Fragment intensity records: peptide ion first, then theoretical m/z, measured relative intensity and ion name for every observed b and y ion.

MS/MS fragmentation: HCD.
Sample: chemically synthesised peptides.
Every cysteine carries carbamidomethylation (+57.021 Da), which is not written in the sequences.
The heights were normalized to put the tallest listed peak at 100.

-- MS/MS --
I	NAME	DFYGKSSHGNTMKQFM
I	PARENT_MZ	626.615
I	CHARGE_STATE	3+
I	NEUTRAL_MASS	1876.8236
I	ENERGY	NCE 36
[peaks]
ion at 150.058, 100 <y1+>
ion at 263.103, 67 <b2+>
ion at 297.127, 54 <y2+>
ion at 425.185, 5 <y3+>
ion at 426.166, 7 <b3+>
ion at 461.706, 5 <b8++>
ion at 483.187, 6 <b4+>
ion at 547.239, 13 <b10++>
ion at 547.250, 13 <y9++>
ion at 553.280, 20 <y4+>
ion at 597.762, 8 <b11++>
ion at 698.314, 6 <b6+>
ion at 698.329, 6 <y12++>
ion at 726.840, 15 <y13++>
ion at 727.330, 22 <b13++>
ion at 785.346, 6 <b7+>
ion at 785.368, 6 <y6+>
ion at 791.359, 11 <b14++>
ion at 808.371, 18 <y14++>

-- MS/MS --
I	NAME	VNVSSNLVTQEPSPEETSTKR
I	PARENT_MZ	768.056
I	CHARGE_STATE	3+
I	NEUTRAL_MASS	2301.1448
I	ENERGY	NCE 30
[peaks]
ion at 175.119, 12 <y1+>
ion at 214.119, 18 <b2+>
ion at 303.214, 2 <y2+>
ion at 400.219, 16 <b4+>
ion at 474.243, 26 <y8++>
ion at 487.251, 3 <b5+>
ion at 491.294, 3 <y4+>
ion at 517.759, 4 <y9++>
ion at 566.286, 32 <y10++>
ion at 592.341, 10 <y5+>
ion at 630.807, 5 <y11++>
ion at 694.836, 3 <y12++>
ion at 714.378, 9 <b7+>
ion at 721.384, 8 <y6+>
ion at 745.360, 30 <y13++>
ion at 794.894, 22 <y14++>
ion at 850.427, 5 <y7+>
ion at 851.436, 9 <y15++>
ion at 908.458, 14 <y16++>
ion at 947.479, 26 <y8+>
ion at 951.974, 54 <y17++>
ion at 1034.511, 10 <y9+>
ion at 1131.564, 100 <y10+>
ion at 1171.595, 3 <b11+>
ion at 1260.607, 19 <y11+>
ion at 1388.665, 11 <y12+>
ion at 1489.713, 22 <y13+>
ion at 1588.781, 3 <y14+>

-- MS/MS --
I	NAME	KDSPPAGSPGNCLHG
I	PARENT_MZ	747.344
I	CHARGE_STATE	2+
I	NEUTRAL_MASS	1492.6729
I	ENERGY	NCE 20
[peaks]
ion at 213.098, 37 <y2+>
ion at 244.129, 14 <b2+>
ion at 331.161, 22 <b3+>
ion at 582.267, 56 <y12++>
ion at 625.783, 28 <y13++>
ion at 641.298, 30 <b13++>
ion at 653.325, 13 <b7+>
ion at 709.828, 100 <b14++>
ion at 740.357, 38 <b8+>
ion at 754.330, 26 <y7+>
ion at 898.384, 12 <y9+>
ion at 1066.474, 15 <y11+>
ion at 1163.526, 26 <y12+>
ion at 1281.589, 37 <b13+>

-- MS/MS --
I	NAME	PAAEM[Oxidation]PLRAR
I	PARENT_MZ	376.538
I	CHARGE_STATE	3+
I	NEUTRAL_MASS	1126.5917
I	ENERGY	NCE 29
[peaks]
ion at 169.097, 29 <b2+>
ion at 175.119, 26 <y1+>
ion at 240.134, 8 <b3+>
ion at 246.156, 8 <y2+>
ion at 306.701, 24 <y5++>
ion at 369.177, 6 <b4+>
ion at 380.218, 18 <y6++>
ion at 444.740, 7 <y7++>
ion at 480.258, 60 <y8++>
ion at 515.777, 100 <y9++>
ion at 612.394, 16 <y5+>

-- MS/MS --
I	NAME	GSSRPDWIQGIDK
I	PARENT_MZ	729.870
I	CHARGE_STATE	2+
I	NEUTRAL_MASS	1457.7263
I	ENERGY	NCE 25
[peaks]
ion at 147.113, 54 <y1+>
ion at 262.140, 96 <y2+>
ion at 375.224, 6 <y3+>
ion at 388.194, 26 <b4+>
ion at 432.245, 56 <y4+>
ion at 450.222, 9 <b8++>
ion at 514.251, 13 <b9++>
ion at 536.277, 7 <y9++>
ion at 542.762, 27 <b10++>
ion at 560.304, 33 <y5+>
ion at 599.304, 12 <b11++>
ion at 600.274, 100 <b6+>
ion at 656.818, 9 <b12++>
ion at 673.388, 11 <y6+>
ion at 701.360, 16 <y12++>
ion at 786.353, 24 <b7+>
ion at 859.467, 73 <y7+>
ion at 899.437, 69 <b8+>
ion at 1027.496, 65 <b9+>
ion at 1071.547, 27 <y9+>
ion at 1084.517, 35 <b10+>
ion at 1197.601, 73 <b11+>
ion at 1312.628, 62 <b12+>

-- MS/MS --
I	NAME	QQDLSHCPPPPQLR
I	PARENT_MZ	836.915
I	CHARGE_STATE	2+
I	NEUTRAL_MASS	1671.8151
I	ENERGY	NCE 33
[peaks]
ion at 175.119, 22 <y1+>
ion at 257.124, 4 <b2+>
ion at 288.203, 7 <y2+>
ion at 372.151, 3 <b3+>
ion at 513.314, 4 <y4+>
ion at 532.235, 3 <b9++>
ion at 610.367, 9 <y5+>
ion at 693.317, 20 <b12++>
ion at 707.420, 15 <y6+>
ion at 708.856, 3 <y12++>
ion at 709.326, 11 <b6+>
ion at 772.886, 3 <y13++>
ion at 804.473, 100 <y7+>
ion at 869.357, 10 <b7+>
ion at 964.503, 24 <y8+>
ion at 1101.562, 12 <y9+>
ion at 1188.594, 8 <y10+>

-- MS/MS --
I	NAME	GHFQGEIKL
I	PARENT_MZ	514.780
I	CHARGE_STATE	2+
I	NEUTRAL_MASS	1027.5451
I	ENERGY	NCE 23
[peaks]
ion at 132.102, 32 <y1+>
ion at 195.088, 68 <b2+>
ion at 260.197, 34 <y2+>
ion at 342.156, 20 <b3+>
ion at 373.281, 19 <y3+>
ion at 656.279, 44 <b6+>
ion at 769.363, 100 <b7+>
ion at 834.472, 81 <y7+>
ion at 897.458, 11 <b8+>

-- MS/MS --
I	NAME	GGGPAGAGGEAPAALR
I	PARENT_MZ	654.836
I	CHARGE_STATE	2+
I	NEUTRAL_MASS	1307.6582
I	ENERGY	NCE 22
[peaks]
ion at 175.119, 7 <y1+>
ion at 269.124, 3 <b4+>
ion at 288.203, 6 <y2+>
ion at 340.162, 32 <b5+>
ion at 359.240, 4 <y3+>
ion at 397.183, 26 <b6+>
ion at 430.277, 1 <y4+>
ion at 468.220, 54 <b7+>
ion at 485.259, 1 <y11++>
ion at 520.778, 1 <y12++>
ion at 525.242, 15 <b8+>
ion at 527.330, 33 <y5+>
ion at 569.304, 45 <y13++>
ion at 582.263, 5 <b9+>
ion at 597.815, 39 <y14++>
ion at 598.367, 19 <y6+>
ion at 626.326, 2 <y15++>
ion at 711.306, 13 <b10+>
ion at 727.410, 10 <y7+>
ion at 782.343, 19 <b11+>
ion at 784.431, 24 <y8+>
ion at 841.453, 100 <y9+>
ion at 879.396, 1 <b12+>
ion at 912.490, 29 <y10+>
ion at 950.433, 2 <b13+>
ion at 969.511, 39 <y11+>
ion at 1021.470, 3 <b14+>
ion at 1040.548, 4 <y12+>
ion at 1134.554, 5 <b15+>

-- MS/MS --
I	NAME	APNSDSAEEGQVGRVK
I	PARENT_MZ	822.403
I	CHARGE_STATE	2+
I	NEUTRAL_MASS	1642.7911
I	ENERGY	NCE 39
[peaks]
ion at 147.113, 7 <y1+>
ion at 169.097, 27 <b2+>
ion at 246.181, 8 <y2+>
ion at 283.140, 13 <b3+>
ion at 370.172, 8 <b4+>
ion at 459.304, 38 <y4+>
ion at 485.199, 10 <b5+>
ion at 558.372, 22 <y5+>
ion at 681.336, 7 <y13++>
ion at 686.431, 9 <y6+>
ion at 743.452, 85 <y7+>
ion at 786.884, 9 <y15++>
ion at 872.495, 64 <y8+>
ion at 1001.537, 50 <y9+>
ion at 1072.575, 47 <y10+>
ion at 1159.607, 100 <y11+>
ion at 1274.634, 40 <y12+>
ion at 1361.666, 62 <y13+>
ion at 1475.708, 54 <y14+>